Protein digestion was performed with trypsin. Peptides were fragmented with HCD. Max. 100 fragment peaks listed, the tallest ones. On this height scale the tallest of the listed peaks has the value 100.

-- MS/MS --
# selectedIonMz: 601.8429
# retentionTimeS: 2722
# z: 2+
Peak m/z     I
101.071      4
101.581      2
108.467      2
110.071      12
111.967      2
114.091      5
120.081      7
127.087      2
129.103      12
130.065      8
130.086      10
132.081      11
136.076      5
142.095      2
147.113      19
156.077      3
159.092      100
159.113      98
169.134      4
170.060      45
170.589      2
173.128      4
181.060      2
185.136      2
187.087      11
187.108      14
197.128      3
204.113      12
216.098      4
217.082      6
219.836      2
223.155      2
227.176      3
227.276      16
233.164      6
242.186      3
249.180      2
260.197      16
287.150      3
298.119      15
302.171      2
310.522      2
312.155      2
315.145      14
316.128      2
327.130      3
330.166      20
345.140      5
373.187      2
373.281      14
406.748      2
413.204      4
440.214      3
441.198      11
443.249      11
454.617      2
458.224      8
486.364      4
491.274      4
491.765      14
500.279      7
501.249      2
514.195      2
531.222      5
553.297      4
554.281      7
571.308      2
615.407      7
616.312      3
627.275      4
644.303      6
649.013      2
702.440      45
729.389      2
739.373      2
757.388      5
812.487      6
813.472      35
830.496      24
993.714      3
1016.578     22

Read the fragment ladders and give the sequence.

Precursor (2+) at m/z 601.8429: neutral mass 1201.671 Da.

y-ion ladder, read starting at the C-terminus, from H2O plus a proton (19.018):
y1 147.113: +128.095 = K
y2 260.197: +113.084 = L/I
y3 373.281: +113.084 = L/I
y4 486.364: +113.083 = L/I
y5 615.407: +129.043 = E
y6 702.440: +87.033 = S
y7 830.496: +128.056 = Q
y8 1016.578: +186.082 = W
Last y ion to MH+: 186.10 = possibly S + V (order not shown)

b-ion series, N-terminus onward, starting at 1.007 (a proton):
b2 187.108: +186.101 = possibly S + V (order not shown)
b3 373.187: +186.079 = W
b4 501.249: +128.062 = Q

What the steps support is <gap 186.101>WQSELLLK; they leave the rest open. Mass does not tell L from I, so L stands for either.

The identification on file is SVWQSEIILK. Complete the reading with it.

SV weighs 186.100, for the gap of 186.101.
Calculated mass 1201.671 Da; observed 1201.671 Da.

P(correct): 99%
Annotated peaks:
y1	147.11
y2	260.20
y3	373.28
y4	486.36
y5	615.41
y6	702.44
y7	830.50
y8	1016.58
b2	187.11
b3	373.19
b4	501.25
y1-18	129.10
y1-17	130.09
y2-18	242.19
y7-18	812.49
y7-17	813.47
y7-18^2+	406.75
y8-17^2+	500.28
a2	159.11
int. QS	216.10
int. SE	217.08
int. II	227.18
int. WQ-28	287.15
int. SEI-18	312.16
int. WQ	315.15
int. QSE-18	327.13
int. SEI	330.17
int. QSE	345.14
int. SEII	443.25
int. QSEI	458.22
int. WQSE	531.22
imm Q	101.07
imm W	159.09